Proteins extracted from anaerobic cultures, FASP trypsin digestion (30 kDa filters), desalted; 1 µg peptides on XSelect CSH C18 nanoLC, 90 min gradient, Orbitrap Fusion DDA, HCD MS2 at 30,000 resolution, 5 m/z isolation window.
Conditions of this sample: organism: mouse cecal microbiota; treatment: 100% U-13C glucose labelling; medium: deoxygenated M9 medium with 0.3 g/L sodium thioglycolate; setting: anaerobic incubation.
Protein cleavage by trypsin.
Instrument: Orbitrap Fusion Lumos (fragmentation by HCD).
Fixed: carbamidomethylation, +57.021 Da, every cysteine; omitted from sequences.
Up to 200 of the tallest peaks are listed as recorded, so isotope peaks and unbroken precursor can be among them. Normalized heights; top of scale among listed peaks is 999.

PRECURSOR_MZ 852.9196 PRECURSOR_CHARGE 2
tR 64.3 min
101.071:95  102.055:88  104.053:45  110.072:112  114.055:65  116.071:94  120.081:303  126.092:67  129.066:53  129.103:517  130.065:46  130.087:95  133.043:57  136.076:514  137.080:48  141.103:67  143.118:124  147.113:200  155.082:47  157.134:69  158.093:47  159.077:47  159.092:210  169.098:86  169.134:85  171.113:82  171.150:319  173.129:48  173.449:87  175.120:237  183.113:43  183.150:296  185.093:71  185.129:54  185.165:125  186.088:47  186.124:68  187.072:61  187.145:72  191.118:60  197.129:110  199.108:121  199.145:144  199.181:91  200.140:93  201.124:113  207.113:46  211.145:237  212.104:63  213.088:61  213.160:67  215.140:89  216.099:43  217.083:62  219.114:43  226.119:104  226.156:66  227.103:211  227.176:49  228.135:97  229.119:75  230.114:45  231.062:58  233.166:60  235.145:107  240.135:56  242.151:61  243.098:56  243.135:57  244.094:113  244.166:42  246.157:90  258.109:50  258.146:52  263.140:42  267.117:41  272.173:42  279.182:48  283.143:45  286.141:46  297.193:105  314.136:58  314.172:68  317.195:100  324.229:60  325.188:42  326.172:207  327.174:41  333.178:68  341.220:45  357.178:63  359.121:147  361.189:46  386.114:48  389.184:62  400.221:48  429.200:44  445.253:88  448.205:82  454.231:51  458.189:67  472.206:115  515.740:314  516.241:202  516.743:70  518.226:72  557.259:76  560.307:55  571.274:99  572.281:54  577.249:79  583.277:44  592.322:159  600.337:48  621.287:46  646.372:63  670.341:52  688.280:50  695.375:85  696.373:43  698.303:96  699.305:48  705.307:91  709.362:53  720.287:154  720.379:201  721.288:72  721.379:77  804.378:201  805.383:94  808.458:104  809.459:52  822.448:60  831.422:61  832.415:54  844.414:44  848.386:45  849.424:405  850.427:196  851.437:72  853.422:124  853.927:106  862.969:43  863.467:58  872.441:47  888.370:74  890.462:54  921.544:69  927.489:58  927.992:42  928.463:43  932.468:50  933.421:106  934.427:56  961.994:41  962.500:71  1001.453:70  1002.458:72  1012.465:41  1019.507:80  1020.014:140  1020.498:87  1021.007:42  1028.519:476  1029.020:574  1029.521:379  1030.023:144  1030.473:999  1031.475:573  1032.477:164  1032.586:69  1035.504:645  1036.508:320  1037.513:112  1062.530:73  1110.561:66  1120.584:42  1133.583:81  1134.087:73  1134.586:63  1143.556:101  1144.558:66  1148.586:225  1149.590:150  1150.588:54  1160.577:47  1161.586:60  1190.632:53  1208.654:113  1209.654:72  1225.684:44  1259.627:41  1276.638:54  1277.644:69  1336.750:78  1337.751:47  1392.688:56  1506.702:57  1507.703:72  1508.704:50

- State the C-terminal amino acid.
  Arginine, written R.

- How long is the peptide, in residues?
  A total of 14 residues.

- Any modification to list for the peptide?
  No.

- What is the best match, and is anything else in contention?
  1. VVDDQLWEQFQAAR: almost certain, 99%

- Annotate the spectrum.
  101.071,Q immonium
102.055,E immonium
120.081,F immonium
158.093,y1-NH3
159.092,W immonium
171.150,a2
175.120,y1
199.145,b2
246.157,y2
314.172,b3
317.195,y3
357.178,int. DQL
359.121,int. DDQ
429.200,b4
445.253,y4
458.189,int. VDDQ
472.206,int. DDQL
557.259,b5
592.322,y5
670.341,b6
720.379,y6
721.379,y6 M+1
844.414,precursor-NH3^2
849.424,y7
850.427,y7 M+1
851.437,y7 M+2
1035.504,y8
1036.508,y8 M+1
1037.513,y8 M+2
1148.586,y9
1149.590,y9 M+1
1150.588,y9 M+2
1259.627,y10-NH3
1276.638,y10
1277.644,y10 M+1
1506.702,y12
1507.703,y12 M+1
1508.704,y12 M+2